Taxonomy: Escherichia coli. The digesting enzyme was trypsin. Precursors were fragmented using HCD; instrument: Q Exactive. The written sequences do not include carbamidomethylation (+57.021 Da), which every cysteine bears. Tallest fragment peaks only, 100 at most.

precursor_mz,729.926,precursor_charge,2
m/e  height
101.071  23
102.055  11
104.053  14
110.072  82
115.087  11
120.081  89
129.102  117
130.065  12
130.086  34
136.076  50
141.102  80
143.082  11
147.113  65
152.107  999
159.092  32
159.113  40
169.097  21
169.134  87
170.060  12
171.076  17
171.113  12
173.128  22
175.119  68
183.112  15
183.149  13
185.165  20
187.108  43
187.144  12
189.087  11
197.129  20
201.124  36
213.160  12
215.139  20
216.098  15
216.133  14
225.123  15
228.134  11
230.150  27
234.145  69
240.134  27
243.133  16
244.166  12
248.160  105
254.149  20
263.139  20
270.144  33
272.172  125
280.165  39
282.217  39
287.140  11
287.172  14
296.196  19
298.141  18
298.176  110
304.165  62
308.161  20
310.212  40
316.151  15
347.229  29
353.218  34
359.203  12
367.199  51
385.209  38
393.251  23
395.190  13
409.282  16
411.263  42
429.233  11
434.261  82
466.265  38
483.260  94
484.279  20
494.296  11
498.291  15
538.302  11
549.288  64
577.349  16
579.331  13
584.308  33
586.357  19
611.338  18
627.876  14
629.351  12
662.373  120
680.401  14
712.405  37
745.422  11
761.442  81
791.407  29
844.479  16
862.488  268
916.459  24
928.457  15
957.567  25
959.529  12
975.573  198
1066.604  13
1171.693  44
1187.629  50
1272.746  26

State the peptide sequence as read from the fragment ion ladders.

Converting the precursor at m/z 729.926 (2+) to neutral mass gives 1457.837 Da.

y ions: C-terminus first, starting mass water plus a proton (19.018):
y1 147.113: +128.095 = K
y2 234.145: +87.032 = S
y3 347.229: +113.084 = L/I
y4 434.261: +87.032 = S
y5 549.288: +115.027 = D
y6 662.373: +113.085 = L/I
y7 761.442: +99.069 = V
y8 862.488: +101.046 = T
y9 975.573: +113.085 = L/I
y? 1171.693: +196.120 = a gap (could be P + V, in either order)
y? 1272.746: +101.053 = T
Intact peptide (MH+) less the final y ion: 186.10 = a gap (could be W, or S + V, in either order)

b ions: N-terminus first, starting mass one proton (1.007):
b2 187.108: +186.101 = a gap (could be S + V, in either order)
b? 484.279: +297.171 = an unresolved gap

Result: [186.101]T[196.120]LTVLDSLSK, incomplete where a mass is shown. Read L as L or I.

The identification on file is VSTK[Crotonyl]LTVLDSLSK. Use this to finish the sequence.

186.101: VS, 186.100 by calculation
196.120: K[Crotonyl], 196.121 by calculation
Its calculated mass is 1457.834 Da, and the precursor gives 1457.837.

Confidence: near certain
Identified fragments: 129.102 = y1-18, 130.086 = y1-17, 147.113 = y1, 159.113 = a2, 169.097 = b2-18, 187.108 = b2, 216.133 = y2-18, 234.145 = y2, 270.144 = b3-18, 298.141 = LDS-18 internal, 316.151 = LDS internal, 347.229 = y3, 367.199 = STK[Crotonyl]-18 internal, 385.209 = STK[Crotonyl] internal, 393.251 = TK[Crotonyl]L-18 internal, 411.263 = TK[Crotonyl]L internal, 429.233 = TVLD internal, 434.261 = y4, 466.265 = b4-18, 484.279 = b4, 498.291 = STK[Crotonyl]L internal, 549.288 = y5, 577.349 = y10-18^2, 627.876 = y11-18^2, 662.373 = y6, 761.442 = y7, 844.479 = y8-18, 862.488 = y8, 957.567 = y9-18, 975.573 = y9, 1171.693 = y10, 1272.746 = y11